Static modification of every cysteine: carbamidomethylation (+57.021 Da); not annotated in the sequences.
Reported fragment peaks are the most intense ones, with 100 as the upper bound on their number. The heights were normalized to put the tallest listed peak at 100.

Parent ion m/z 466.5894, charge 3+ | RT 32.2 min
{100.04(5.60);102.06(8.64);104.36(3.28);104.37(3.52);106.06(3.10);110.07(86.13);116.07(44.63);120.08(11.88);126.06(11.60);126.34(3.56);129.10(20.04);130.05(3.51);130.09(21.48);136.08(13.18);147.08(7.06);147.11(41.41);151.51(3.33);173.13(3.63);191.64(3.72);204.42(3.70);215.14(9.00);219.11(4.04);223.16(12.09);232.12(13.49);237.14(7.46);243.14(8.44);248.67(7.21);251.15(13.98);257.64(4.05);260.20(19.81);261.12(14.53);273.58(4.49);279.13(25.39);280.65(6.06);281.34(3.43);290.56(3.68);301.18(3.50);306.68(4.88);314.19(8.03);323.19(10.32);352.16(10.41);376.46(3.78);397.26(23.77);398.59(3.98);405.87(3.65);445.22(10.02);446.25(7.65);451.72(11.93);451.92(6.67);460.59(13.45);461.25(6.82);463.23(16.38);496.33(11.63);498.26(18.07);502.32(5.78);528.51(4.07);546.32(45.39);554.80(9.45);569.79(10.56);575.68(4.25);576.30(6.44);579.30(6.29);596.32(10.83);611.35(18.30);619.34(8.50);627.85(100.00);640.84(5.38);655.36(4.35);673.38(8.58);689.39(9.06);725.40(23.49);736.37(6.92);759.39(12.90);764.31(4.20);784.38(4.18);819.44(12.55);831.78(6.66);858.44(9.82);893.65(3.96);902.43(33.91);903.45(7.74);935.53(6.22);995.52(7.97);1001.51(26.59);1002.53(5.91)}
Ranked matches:
1) [Acetyl]-TYRPLNDVHIK | high
Monoisotopic mass: 1396.7463 Da | Intensity explained: 67% | Backbone bonds with an ion: 10 of 10
What each peak is: 147.11: y1, 260.20: y2, 397.26: y3, 496.33: y4, 248.67: y4^2+, 611.35: y5, 725.40: y6, 935.53: y8, 546.32: y9^2+, 627.85: y10^2+, 463.23: b3, 232.12: b3^2+, 280.65: b4^2+, 673.38: b5, 902.43: b7, 451.72: b7^2+, 1001.51: b8, 569.79: b9^2+, 129.10: y1-H2O, 130.09: y1-NH3, 619.34: y10-NH3^2+, 445.22: b3-H2O, 655.36: b5-H2O, 116.07: a1, 279.13: a2, 460.59: p-H2O^3+, 223.16: int(HI-CO), 237.14: int(VH), 251.15: int(HI), 352.16: int(DVH), 110.07: imm H, 136.08: imm Y

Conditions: The origin of the sample is Homo sapiens. Proteins were proteolysed with trypsin. Fragmentation was carried out by HCD.